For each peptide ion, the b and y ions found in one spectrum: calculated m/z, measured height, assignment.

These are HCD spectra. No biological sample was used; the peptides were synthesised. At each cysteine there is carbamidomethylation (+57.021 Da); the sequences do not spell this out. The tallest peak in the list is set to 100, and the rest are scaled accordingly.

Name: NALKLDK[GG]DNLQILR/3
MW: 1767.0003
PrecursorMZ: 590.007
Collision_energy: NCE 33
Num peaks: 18
175.119 27 y1
186.087 34 b2
288.203 30 y2
299.171 22 b3
401.287 46 y3
529.346 100 y4
557.322 4 y8++
642.430 47 y5
655.377 10 b6
671.378 6 y10++
735.425 38 y11++
756.473 28 y6
791.967 31 y12++
827.486 25 y13++
871.500 24 y7
1113.637 6 y8
1228.664 12 y9
1341.749 11 y10

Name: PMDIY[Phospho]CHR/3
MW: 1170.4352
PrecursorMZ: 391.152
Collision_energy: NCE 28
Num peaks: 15
156.593 1 y2++
175.119 39 y1
229.101 4 b2
236.608 3 y3++
312.178 22 y2
344.127 18 b3
358.123 22 y4++
414.665 37 y5++
457.212 4 b4
472.209 40 y3
537.698 17 y7++
700.241 1 b5
715.238 100 y4
828.322 29 y5
943.349 35 y6

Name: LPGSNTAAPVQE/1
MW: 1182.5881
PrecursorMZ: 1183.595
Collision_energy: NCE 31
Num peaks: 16
211.144 4 b2
268.166 4 b3
276.119 37 y2
355.198 4 b4
375.187 7 y3
469.241 12 b5
472.240 100 y4
543.277 50 y5
570.288 12 b6
614.314 3 y6
641.325 37 b7
712.362 98 b8
809.415 6 b9
908.484 18 b10
1036.542 9 b11
1070.511 11 y11

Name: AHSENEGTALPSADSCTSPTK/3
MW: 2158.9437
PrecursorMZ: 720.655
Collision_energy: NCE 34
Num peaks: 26
147.113 4 y1
209.103 10 b2
248.160 3 y2
296.135 4 b3
334.635 1 b6++
345.213 21 y3
413.670 8 b8++
425.178 4 b4
432.245 10 y4
449.188 2 b9++
533.293 7 y5
539.221 9 b5
575.756 38 y11++
632.298 1 y12++
668.263 14 b6
693.324 8 y6
725.285 10 b7
780.356 24 y7
826.333 22 b8
895.383 17 y8
897.370 57 b9
966.420 25 y9
1010.454 17 b10
1053.452 35 y10
1150.505 100 y11
1263.589 2 y12

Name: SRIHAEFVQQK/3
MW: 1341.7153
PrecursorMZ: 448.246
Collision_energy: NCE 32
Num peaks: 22
147.113 32 y1
244.140 11 b2
247.645 71 b4++
275.171 11 y2
283.164 37 b5++
347.685 83 b6++
357.224 9 b3
403.230 14 y3
421.219 100 b7++
470.754 21 b8++
494.283 73 b4
502.298 16 y4
534.783 12 b9++
550.298 2 y9++
565.320 14 b5
649.367 21 y5
694.363 40 b6
778.409 7 y6
841.432 31 b7
849.446 3 y7
940.500 25 b8
1068.558 7 b9

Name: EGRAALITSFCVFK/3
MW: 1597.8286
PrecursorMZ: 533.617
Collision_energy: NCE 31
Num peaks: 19
147.113 7 y1
197.128 5 y3++
294.181 12 y2
299.669 4 b6++
350.678 2 y5++
356.211 2 b7++
393.250 6 y3
406.735 5 b8++
444.718 3 y7++
485.247 15 b5
553.280 16 y4
598.331 100 b6
700.349 26 y5
711.415 35 b7
787.381 39 y6
812.462 4 b8
888.428 56 y7
899.495 2 b9
1001.512 3 y8

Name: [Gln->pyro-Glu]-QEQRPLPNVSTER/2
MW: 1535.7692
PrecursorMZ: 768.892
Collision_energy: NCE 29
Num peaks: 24
175.119 56 y1
241.082 4 b2
304.162 5 y2
369.140 12 b3
401.706 5 y7++
405.209 3 y3
473.741 2 b8++
492.241 10 y4
506.775 6 y9++
523.275 5 b9++
525.242 46 b4
584.825 6 y10++
591.310 4 y5
648.855 100 y11++
705.353 2 y6
735.378 30 b6
802.405 54 y7
915.489 5 y8
946.474 9 b8
1012.542 77 y9
1045.542 17 b9
1132.575 8 b10
1233.622 6 b11
1362.665 26 b12

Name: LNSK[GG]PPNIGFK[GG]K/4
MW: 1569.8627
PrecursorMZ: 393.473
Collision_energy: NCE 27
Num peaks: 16
147.113 27 y1
228.134 32 b2
268.663 4 y3++
279.156 11 b4++
315.166 9 b3
389.251 18 y2
459.264 38 y7++
507.790 100 y8++
536.319 95 y3
557.304 12 b4
593.341 66 y4
672.375 10 y10++
706.425 22 y5
820.468 17 y6
917.520 15 y7
1014.573 5 y8

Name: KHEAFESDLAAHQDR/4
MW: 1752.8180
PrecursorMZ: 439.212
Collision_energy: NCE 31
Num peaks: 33
175.119 24 y1
198.106 4 b3++
233.624 7 b4++
266.161 13 b2
278.135 44 y4++
290.146 12 y2
307.158 14 b5++
313.654 38 y5++
349.172 75 y6++
371.680 14 b6++
395.204 11 b3
405.714 65 y7++
415.196 4 b7++
418.204 47 y3
430.202 3 y11+++
463.228 39 y8++
466.241 25 b4
472.709 10 b8++
506.744 100 y9++
529.251 3 b9++
555.263 62 y4
564.770 1 b10++
571.265 28 y10++
613.309 18 b5
626.300 62 y5
644.799 4 y11++
680.318 3 y12++
697.338 48 y6
742.352 5 b6
810.422 8 y7
925.449 3 y8
944.411 3 b8
1012.481 2 y9

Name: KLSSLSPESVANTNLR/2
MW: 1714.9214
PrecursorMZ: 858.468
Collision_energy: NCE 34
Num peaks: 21
175.119 8 y1
242.186 7 b2
288.203 2 y2
329.218 8 b3
402.246 2 y3
416.250 5 b4
503.294 5 y4
529.334 8 b5
550.788 4 y10++
616.366 10 b6
617.337 5 y5
688.374 14 y6
787.442 6 y7
874.474 20 y8
1003.517 6 y9
1100.569 100 y10
1187.601 63 y11
1300.686 14 y12
1387.718 14 y13
1474.750 32 y14
1587.834 11 y15

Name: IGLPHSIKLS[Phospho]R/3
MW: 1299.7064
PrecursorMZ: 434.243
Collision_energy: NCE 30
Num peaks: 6
171.113 100 b2
175.119 57 y1
284.197 14 b3
509.266 67 y8++
594.318 13 y10++
783.412 24 y6

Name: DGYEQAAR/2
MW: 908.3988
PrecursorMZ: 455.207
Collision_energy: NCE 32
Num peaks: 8
173.056 11 b2
175.119 22 y1
246.156 14 y2
317.193 32 y3
336.119 9 b3
445.252 63 y4
574.294 100 y5
737.358 19 y6

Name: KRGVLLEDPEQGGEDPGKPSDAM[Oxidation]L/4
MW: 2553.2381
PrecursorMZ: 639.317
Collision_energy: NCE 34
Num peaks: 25
132.102 48 y1
279.137 16 y2
334.234 8 b6++
398.756 8 b7++
441.293 8 b4
456.269 60 b8++
466.231 12 y9++
504.795 12 b9++
554.377 16 b5
569.317 32 b10++
633.346 20 b11++
649.286 8 y6
661.857 8 b12++
667.461 16 b6
690.367 12 b13++
735.698 8 b21+++
754.889 8 b14++
759.377 8 b22+++
796.504 28 b7
812.402 36 b15++
834.403 4 y8
889.439 8 b17++
911.531 100 b8
931.455 8 y9
1137.626 12 b10